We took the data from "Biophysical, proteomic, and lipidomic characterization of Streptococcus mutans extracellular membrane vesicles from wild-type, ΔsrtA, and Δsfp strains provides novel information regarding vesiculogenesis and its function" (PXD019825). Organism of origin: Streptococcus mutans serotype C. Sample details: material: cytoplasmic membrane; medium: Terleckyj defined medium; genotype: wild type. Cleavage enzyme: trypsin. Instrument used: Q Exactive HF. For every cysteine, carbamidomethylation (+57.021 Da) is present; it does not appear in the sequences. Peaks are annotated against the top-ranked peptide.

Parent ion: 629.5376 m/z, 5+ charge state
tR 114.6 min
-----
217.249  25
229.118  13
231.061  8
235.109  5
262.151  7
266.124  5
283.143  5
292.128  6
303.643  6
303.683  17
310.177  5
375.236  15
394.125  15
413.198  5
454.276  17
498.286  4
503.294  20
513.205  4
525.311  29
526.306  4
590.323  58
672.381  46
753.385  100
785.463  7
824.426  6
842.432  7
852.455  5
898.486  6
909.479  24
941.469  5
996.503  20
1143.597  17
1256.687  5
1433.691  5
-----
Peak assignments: 229.12 b(2); 266.12 internal AGH; 310.18 b(3)-H2O; 454.28 y(4); 525.31 y(5); 672.38 y(6); 785.46 y(7); 1143.60 y(10); 1256.69 y(11)
Proposed sequence: EVVTFVHGQTAYQEAVKITEQLFAGHIK
Estimated confidence: good, 90%
PTMs: none; Formula: C144H223N37O42; Calculated monoisotopic mass: 3142.6451 Da; Error: +2.1 ppm; Share of listed intensity explained: 27%; Bond coverage: 7 of 27; From protein: Tyrosine--tRNA ligase (tyrS, Q8DS44); Residues: 300-327; Organism: Streptococcus mutans; Neutral mass: 3142.652 Da; Stretches of unproven order: E1-V2, V3-K17, T19-Q21, G25-K28